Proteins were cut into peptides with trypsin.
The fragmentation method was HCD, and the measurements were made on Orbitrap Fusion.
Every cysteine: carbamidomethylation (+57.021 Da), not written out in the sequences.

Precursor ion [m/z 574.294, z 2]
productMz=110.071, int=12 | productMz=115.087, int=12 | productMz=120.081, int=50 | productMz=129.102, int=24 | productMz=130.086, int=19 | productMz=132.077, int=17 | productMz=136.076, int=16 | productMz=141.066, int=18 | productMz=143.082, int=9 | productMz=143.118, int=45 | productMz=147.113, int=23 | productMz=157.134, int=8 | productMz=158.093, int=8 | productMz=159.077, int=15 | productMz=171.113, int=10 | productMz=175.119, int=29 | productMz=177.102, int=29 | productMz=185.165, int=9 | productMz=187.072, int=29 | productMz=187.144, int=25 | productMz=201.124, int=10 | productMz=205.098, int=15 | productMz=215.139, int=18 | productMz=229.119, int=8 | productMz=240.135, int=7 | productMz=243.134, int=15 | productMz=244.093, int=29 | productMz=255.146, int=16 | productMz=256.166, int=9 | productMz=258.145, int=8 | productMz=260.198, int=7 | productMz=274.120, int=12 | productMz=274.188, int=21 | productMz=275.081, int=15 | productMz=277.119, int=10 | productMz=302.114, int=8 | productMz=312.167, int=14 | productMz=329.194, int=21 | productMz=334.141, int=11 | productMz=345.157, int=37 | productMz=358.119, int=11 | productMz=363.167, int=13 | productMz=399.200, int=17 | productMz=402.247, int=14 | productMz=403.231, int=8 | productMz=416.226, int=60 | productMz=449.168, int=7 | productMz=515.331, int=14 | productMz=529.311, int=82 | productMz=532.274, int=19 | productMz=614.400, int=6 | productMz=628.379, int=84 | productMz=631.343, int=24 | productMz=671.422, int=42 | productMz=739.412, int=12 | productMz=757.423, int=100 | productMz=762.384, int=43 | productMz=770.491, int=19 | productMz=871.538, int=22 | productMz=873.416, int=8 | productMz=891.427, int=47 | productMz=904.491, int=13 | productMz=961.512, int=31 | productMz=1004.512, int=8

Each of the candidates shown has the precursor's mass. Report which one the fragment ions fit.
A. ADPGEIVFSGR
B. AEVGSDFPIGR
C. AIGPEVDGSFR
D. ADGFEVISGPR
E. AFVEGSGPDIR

Option D, ADGFEVISGPR. Matched b and y ion counts: 3 for A, 1 for B, 1 for C, 10 for D and 2 for E.

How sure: firm, 99%
Fragment ions:
- y1, 175.119
- y3, 329.194
- y4, 416.226
- y5, 529.311
- y6, 628.379
- y7, 757.423
- y8, 904.491
- y9, 961.512
- b2, 187.072
- b3, 244.093
- y1-NH3, 158.093
- y2-NH3, 255.146
- y3-NH3, 312.167
- y4-NH3, 399.200
- y7-H2O, 739.412
- a2, 159.077
- internal-GF-CO, 177.102
- internal-IS, 201.124
- internal-GF, 205.098
- internal-EV, 229.119
- internal-ISG-H2O, 240.135
- internal-ISG, 258.145
- internal-FE, 277.119
- internal-GFE, 334.141
- internal-DGFE, 449.168
- immonium F, 120.081
Further peaks fit a co-eluting peptide: AAIEMVEEVR (2+, m/z 573.80): b2 143.082, b3 256.166, y2 274.188, y3 403.231, y4 532.274, y5 631.343, y6 762.384, y7 891.427, y8 1004.512